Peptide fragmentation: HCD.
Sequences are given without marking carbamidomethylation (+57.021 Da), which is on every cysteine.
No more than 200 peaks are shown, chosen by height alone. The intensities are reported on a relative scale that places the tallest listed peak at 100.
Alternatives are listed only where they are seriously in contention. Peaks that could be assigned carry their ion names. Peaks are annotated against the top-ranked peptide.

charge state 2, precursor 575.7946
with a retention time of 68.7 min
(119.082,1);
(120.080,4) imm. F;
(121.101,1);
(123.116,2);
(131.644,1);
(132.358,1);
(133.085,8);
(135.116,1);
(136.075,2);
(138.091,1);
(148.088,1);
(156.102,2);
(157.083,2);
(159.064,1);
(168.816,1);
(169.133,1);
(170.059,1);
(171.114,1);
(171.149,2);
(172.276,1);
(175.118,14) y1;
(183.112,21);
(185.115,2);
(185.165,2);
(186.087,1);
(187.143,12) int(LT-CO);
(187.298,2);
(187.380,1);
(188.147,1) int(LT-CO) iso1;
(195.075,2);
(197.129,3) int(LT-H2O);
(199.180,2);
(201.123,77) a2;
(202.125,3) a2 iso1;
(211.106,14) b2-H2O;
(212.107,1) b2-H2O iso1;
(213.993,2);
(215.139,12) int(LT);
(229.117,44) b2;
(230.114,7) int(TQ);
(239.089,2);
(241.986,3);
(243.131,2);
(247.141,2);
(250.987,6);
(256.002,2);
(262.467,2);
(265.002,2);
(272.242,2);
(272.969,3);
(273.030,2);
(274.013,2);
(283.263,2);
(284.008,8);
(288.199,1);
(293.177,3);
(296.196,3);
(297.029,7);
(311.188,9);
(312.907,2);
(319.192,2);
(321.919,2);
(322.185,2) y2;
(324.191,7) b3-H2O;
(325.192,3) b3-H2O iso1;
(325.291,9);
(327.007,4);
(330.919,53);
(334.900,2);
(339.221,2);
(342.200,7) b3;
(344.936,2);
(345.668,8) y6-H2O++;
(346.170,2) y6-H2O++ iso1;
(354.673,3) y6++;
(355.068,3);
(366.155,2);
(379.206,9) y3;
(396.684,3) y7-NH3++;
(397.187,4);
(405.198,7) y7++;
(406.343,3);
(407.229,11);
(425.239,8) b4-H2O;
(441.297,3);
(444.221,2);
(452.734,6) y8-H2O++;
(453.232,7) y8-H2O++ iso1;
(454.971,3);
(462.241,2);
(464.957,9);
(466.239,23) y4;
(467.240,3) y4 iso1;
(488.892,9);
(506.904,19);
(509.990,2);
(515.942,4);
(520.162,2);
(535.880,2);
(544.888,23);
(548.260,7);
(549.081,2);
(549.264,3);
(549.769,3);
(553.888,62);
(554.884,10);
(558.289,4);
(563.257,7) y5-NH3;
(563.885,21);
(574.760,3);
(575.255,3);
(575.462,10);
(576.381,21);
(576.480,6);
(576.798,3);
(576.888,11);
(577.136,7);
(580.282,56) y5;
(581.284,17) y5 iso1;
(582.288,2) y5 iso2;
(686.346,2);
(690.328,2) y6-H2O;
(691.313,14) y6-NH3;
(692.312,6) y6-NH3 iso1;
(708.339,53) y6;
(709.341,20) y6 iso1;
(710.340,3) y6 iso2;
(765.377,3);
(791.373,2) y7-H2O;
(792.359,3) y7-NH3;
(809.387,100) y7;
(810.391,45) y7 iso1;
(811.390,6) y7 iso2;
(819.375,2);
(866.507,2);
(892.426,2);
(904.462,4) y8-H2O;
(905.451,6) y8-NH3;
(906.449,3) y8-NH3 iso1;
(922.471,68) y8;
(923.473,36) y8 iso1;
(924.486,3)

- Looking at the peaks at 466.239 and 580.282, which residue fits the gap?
  gap=114.043; residue=asparagine (N); residue mass=114.043

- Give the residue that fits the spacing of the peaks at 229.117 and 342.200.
  Between the peaks lies a gap of 113.083, matching leucine or isoleucine (L/I), for which the residue mass is 113.084.

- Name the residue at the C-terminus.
  Arginine (R).

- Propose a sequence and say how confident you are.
  #1 EVLTQNSGFR [confident]

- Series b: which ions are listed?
  b2 and b3.

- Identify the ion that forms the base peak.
  The signal at m/z 809.387 corresponds to y7, namely the last 7 residues (TQNSGFR), charge 1+.

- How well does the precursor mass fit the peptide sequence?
  Against the calculated m/z of 575.7962, the error is -2.8 ppm.

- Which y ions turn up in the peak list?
  y1, y2, y3, y4, y5, y6, y7 and y8.